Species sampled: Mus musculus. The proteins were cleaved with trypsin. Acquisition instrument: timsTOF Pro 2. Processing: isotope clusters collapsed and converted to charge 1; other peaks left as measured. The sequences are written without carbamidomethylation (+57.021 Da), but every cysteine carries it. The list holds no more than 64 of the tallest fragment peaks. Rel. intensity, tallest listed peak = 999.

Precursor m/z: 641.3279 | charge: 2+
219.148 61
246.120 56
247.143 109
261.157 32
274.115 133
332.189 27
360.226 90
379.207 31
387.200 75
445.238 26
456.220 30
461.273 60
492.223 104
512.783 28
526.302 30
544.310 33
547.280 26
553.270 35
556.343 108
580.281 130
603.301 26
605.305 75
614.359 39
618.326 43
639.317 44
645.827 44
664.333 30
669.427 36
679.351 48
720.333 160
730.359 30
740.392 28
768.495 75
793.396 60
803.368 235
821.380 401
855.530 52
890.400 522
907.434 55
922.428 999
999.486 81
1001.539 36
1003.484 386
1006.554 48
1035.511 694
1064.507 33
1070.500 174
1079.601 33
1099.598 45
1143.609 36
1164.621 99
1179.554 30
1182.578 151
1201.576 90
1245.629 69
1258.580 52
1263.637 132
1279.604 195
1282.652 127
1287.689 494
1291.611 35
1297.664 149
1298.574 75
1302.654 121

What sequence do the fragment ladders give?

Neutral mass 1280.641 Da (precursor m/z 641.3279, 2+).

Series: y; read from: C-terminus; start: water plus a proton (19.018):
y? 332.189: +313.171 = a gap that this step does not resolve
y? 492.223: +160.034 = C(+57.02)
y? 605.305: +113.082 = L/I
y? 720.333: +115.028 = D
y? 821.380: +101.047 = T
y? 922.428: +101.048 = T
y? 1035.511: +113.083 = L/I
y? 1182.578: +147.067 = F
MH+ minus the last y ion: 99.07 = V

Series: b; read from: N-terminus; start: a proton (1.007):
b2 247.143: +246.136 = maybe F + V; order not shown
b3 360.226: +113.083 = L/I
b4 461.273: +101.047 = T

Result: VFLTTDLC<313.171>, incomplete where a mass is shown. Leu and Ile weigh the same, so both are written L.

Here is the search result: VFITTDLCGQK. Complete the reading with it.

The gap of 313.171 is GQK, calculated 313.175.
Its calculated mass is 1280.643 Da, and the precursor gives 1280.641.

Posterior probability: 0.99
Annotation: 219.15 -> a2, 247.14 -> b2, 261.16 -> FI internal, 332.19 -> y3, 360.23 -> b3, 461.27 -> b4, 492.22 -> y4, 544.31 -> b5-H2O, 605.31 -> y5, 720.33 -> y6, 803.37 -> y7-H2O, 821.38 -> y7, 922.43 -> y8, 1035.51 -> y9, 1182.58 -> y10